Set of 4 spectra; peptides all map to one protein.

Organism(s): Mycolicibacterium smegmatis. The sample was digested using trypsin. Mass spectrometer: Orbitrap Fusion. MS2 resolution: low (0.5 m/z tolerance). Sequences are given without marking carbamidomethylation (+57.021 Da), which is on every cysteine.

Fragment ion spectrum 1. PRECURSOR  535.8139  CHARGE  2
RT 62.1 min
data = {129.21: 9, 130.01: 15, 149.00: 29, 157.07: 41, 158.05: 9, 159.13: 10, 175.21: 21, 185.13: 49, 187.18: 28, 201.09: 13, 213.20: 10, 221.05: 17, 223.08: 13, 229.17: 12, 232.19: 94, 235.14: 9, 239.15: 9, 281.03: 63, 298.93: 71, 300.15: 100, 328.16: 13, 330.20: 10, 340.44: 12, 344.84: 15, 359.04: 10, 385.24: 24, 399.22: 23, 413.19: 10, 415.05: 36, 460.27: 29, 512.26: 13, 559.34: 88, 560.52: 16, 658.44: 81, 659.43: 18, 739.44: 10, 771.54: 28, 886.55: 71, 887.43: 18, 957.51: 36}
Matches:
  IADLVVIDGR	very high
Identified fragments: 175.21 = y1+; 232.19 = y2+; 460.27 = y4+; 559.34 = y5+; 658.44 = y6+; 771.54 = y7+; 886.55 = y8+; 957.51 = y9+; 185.13 = b2+; 300.15 = b3+; 413.19 = b4+; 512.26 = b5+; 157.07 = a2+; 385.24 = a4+; 560.52 = y5+ isotope; 659.43 = y6+ isotope; 887.43 = y8+ isotope

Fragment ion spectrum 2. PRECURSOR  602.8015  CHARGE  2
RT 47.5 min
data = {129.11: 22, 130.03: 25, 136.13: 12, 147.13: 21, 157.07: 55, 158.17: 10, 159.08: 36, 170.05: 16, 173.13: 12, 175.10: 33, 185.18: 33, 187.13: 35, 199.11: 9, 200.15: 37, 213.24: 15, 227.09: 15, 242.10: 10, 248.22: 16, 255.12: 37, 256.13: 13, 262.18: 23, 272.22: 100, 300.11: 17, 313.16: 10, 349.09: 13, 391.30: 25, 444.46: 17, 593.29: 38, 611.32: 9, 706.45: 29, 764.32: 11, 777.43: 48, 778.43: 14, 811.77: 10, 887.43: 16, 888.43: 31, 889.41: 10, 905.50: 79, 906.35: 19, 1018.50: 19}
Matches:
  WIQALSDESR	very high
Identified fragments: 175.10 = y1+; 262.18 = y2+; 391.30 = y3+; 593.29 = y5+; 706.45 = y6+; 777.43 = y7+; 905.50 = y8+; 1018.50 = y9+; 300.11 = b2+; 157.07 = y1-H2O+; 887.43 = y8-H2O+; 888.43 = y8-NH3+; 272.22 = a2+; 778.43 = y7+ isotope; 889.41 = y8-NH3+ isotope; 906.35 = y8+ isotope

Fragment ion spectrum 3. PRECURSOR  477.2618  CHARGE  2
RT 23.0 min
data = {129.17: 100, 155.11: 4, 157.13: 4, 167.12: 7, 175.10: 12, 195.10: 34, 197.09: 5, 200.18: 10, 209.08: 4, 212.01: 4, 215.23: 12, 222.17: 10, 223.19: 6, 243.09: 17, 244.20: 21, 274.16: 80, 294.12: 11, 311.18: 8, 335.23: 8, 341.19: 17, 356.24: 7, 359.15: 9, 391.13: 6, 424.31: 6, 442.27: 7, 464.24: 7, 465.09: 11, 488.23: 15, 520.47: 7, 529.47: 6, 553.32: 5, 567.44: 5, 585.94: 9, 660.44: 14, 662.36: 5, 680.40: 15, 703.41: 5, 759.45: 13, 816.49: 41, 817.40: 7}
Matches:
  HGVTVADVR	very high
Identified fragments: 175.10 = y1+; 274.16 = y2+; 660.44 = y6+; 759.45 = y7+; 816.49 = y8+; 195.10 = b2+; 294.12 = b3+; 680.40 = b7+; 157.13 = y1-H2O+; 442.27 = y4-H2O+; 662.36 = b7-H2O+; 167.12 = a2+; 817.40 = y8+ isotope

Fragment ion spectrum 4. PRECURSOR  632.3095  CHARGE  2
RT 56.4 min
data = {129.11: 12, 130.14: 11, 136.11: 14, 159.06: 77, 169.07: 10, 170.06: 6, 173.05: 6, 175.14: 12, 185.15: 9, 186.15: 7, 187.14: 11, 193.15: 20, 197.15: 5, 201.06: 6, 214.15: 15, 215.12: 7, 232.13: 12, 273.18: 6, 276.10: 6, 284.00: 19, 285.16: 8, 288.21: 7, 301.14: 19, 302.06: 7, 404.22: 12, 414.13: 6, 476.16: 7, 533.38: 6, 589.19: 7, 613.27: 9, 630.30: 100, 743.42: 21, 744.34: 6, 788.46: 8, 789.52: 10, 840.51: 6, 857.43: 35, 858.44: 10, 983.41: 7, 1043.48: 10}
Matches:
  GYWNLPEQTR	very high
Identified fragments: 175.14 = y1+; 276.10 = y2+; 404.22 = y3+; 533.38 = y4+; 630.30 = y5+; 743.42 = y6+; 857.43 = y7+; 1043.48 = y8+; 613.27 = y5-NH3+; 840.51 = y7-NH3+; 193.15 = a2+; 136.11 = imm Y; 159.06 = imm W; 744.34 = y6+ isotope; 858.44 = y7+ isotope

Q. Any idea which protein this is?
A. Acyl-AMP synthetase (MSMEI_3384, I7G1Y7).

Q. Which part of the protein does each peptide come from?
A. WIQALSDESR (276-285), GYWNLPEQTR (440-449), IADLVVIDGR (495-504), HGVTVADVR (579-587).

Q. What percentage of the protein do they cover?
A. Residues covered: 39; residues in the protein: 619; coverage: 6%.